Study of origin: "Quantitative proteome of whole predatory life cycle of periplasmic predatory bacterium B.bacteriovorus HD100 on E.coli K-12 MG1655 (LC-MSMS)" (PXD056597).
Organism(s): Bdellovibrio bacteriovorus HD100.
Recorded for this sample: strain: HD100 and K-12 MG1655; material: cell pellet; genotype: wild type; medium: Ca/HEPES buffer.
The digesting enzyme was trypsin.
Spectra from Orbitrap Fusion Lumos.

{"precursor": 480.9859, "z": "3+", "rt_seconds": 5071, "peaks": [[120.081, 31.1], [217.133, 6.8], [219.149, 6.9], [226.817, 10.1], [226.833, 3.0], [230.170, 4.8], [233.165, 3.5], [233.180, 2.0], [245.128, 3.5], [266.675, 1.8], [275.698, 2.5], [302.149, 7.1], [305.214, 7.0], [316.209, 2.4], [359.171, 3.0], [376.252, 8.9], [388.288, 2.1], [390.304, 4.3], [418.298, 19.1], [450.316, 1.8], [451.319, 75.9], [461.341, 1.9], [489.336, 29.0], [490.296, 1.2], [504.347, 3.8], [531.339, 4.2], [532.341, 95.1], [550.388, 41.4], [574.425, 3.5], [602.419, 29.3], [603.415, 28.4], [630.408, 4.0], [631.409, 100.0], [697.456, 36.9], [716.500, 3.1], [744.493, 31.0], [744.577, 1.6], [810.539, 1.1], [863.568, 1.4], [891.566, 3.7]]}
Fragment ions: y1 +K(tmtpro) (451.32); y2 +V (550.39); y2²⁺ (275.70); y3 +F (697.46); y4 +L (810.54); b1 +(tmtpro)-I (418.30); b2 +N (532.34); b3 +V (631.41); b4 +L (744.49); b5 +F (891.57); a1 (390.30); a2 (504.35); a3 (603.42); a4 (716.50); a5 (863.57); immonium F (120.08); tag ion (305.21)
Best candidate: (tmtpro)-INVLFVK(tmtpro) (prob. 0.99)
Mods: a TMTpro tag on the N-terminus and a TMTpro tag on K7 | Calculated monoisotopic mass: 1439.9361 Da | Intensity explained: 77% | Organism: Bdellovibrio bacteriovorus | Measured neutral mass: 1439.936 Da